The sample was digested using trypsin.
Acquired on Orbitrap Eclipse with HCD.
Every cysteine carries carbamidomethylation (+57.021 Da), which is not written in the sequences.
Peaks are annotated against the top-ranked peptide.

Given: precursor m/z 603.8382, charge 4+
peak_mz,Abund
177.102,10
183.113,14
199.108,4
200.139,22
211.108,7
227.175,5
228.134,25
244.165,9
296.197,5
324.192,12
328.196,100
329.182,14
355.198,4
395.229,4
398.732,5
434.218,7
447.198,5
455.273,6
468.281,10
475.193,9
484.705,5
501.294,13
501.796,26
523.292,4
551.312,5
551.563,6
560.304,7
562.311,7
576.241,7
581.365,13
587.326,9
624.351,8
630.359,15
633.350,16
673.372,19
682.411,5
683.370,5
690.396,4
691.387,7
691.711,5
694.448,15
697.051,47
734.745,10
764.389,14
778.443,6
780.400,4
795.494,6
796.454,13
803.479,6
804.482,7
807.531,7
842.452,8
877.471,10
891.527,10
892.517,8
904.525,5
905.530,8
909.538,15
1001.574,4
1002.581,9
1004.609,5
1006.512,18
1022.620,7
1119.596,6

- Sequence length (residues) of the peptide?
  Length: 20 residues.

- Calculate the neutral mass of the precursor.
  2411.324 Da, obtained as 4 × (m/z − 1.00728).

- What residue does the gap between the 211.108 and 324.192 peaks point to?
  Delta = 113.084; match: leucine or isoleucine (L/I) (residue mass 113.084).

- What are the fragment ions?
  434.218: y3 +QMR, 562.311: y4 +K, 633.350: y5 +A, 764.389: y6 +M, 877.471: y7 +L, 1006.512: y8 +E, 1119.596: y9 +I, 560.304: y9^2, 624.351: y10^2 +K, 630.359: y15^3, 673.372: y16^3 +E, 697.051: y17^3 +A, 734.745: y18^3 +I, 551.312: y18^4, 211.108: b2 +[-17.0265]-QV, 324.192: b3 +I, 395.229: b4 +A, 183.113: a2, 296.197: a3, 328.196: int. AKQ, 551.563: y18^4 iso1

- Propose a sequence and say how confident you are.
  - [-17.0265]-QVIAELRMLQKIELMAKQMR [near certain, 99%]
Further peaks fit a co-eluting peptide: GFPTLFWLPK, 2+, precursor 603.34. Ions: 244.165: y2, 690.396: y5, 803.479: y6, 904.525: y7, 1001.574: y8